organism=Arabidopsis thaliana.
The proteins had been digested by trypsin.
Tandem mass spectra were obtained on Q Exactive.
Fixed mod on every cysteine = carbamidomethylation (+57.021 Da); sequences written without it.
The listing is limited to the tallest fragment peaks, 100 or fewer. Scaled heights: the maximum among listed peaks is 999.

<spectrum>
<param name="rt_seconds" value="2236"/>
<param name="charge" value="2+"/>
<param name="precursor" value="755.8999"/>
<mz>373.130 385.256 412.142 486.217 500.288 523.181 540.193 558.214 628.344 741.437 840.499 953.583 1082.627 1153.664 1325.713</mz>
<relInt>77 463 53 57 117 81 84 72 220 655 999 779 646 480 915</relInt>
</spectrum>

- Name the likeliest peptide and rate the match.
  GQGDAEIVLQDPLR - 0.99

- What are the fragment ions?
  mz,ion
385.256,y3
500.288,y4
558.214,b6
628.344,y5
741.437,y6
840.499,y7
953.583,y8
1082.627,y9
1153.664,y10
1325.713,y12

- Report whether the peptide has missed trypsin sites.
  No, none.

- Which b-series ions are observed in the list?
  b6.